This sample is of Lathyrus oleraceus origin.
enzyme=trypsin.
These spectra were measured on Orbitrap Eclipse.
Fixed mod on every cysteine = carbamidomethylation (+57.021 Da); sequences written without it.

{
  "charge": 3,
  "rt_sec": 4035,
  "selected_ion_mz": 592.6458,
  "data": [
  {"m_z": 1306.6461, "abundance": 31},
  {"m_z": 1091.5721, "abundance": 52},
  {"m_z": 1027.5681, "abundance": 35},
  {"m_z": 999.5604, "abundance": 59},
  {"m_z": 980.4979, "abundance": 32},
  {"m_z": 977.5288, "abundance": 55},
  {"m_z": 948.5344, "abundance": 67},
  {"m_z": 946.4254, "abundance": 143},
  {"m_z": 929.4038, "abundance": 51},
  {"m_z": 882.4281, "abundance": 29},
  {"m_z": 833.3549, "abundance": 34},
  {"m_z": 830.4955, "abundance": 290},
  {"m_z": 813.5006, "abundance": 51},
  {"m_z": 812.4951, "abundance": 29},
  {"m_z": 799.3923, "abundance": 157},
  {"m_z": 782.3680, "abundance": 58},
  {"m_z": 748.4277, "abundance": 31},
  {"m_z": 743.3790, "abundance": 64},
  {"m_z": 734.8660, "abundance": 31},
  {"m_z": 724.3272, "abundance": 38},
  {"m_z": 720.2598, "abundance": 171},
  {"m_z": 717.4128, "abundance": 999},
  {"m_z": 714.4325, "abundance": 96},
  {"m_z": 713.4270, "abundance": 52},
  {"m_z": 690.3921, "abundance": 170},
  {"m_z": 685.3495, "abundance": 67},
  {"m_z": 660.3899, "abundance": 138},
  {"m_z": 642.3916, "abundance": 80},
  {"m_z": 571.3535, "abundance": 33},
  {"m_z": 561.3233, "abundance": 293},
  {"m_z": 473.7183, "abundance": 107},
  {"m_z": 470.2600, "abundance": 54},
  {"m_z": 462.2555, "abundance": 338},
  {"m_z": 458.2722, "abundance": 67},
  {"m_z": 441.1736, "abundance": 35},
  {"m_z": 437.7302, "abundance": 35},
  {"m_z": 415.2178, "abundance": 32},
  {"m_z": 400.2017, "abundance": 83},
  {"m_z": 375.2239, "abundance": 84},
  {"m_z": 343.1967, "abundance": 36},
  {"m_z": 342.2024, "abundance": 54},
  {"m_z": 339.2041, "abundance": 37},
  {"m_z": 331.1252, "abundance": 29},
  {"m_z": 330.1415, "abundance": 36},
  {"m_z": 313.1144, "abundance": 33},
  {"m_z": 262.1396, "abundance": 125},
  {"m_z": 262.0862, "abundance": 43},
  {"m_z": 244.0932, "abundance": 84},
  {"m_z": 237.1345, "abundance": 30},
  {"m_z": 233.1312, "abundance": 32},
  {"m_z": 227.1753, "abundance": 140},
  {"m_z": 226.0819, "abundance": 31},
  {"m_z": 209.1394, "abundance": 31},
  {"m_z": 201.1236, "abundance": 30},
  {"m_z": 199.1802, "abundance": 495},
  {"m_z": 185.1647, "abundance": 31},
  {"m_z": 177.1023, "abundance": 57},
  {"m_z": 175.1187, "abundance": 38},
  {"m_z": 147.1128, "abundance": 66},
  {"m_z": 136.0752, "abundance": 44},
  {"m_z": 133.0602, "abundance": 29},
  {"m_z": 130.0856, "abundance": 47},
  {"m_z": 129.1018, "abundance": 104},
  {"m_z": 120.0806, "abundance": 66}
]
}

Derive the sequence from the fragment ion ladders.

The uncharged mass of the precursor at m/z 592.6458 (3+) is 1774.916 Da.

y series | from C-terminus | start H2O + H+ (19.018):
y1 147.1128: +128.0950 = K
y2 262.1396: +115.0268 = D
y3 375.2239: +113.0843 = L/I
y4 462.2555: +87.0316 = S
y5 561.3233: +99.0678 = V
y6 660.3899: +99.0666 = V
y7 717.4128: +57.0229 = G
y8 830.4955: +113.0827 = L/I
y9 977.5288: +147.0333 = M(+15.99)
y10 1091.5721: +114.0433 = N
Last y ion to MH+: 684.35 = an unassigned stretch

Starting from a proton (1.007), the b series reads from the N-terminus:
b2 227.1753: +226.1680 = a mass that would fit L/I + L/I
b3 342.2024: +115.0271 = D
b4 470.2600: +128.0576 = Q
b6 685.3495: +215.0895 = perhaps N + T, or Q + S (order unknown)
b7 799.3923: +114.0428 = N
b8 946.4254: +147.0331 = M(+15.99)

Sequence with mass gaps: {226.1680}DQ{215.0895}NM(ox)LGVVSLDK. L stands for leucine or isoleucine, which have the same mass.

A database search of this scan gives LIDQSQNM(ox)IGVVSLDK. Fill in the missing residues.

- LI: calculated 226.168, observed 226.1680
- SQ: calculated 215.091, observed 215.0895
Total: 1774.914 Da calculated, 1774.916 Da from the precursor.

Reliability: very strong
Assigned peaks: y1-H2O+ 129.1018; y1-NH3+ 130.0856; y1+ 147.1128; a2+ 199.1802; int SL 201.1236; b2+ 227.1753; int DQ 244.0932; int NM(ox) 262.0862; y2+ 262.1396; int DQS-H2O 313.1144; int SQN 330.1415; int DQS 331.1252; b3+ 342.2024; int GVVS 343.1967; y3+ 375.2239; int VSLD 415.2178; y4+ 462.2555; b4+ 470.2600; y5+ 561.3233; y6+ 660.3899; b6+ 685.3495; y7+ 717.4128; b7-NH3+ 782.3680; b7+ 799.3923; y8+ 830.4955; b8-CH4SO+ 882.4281; b8-NH3+ 929.4038; b8+ 946.4254; y9+ 977.5288; y10+ 1091.5721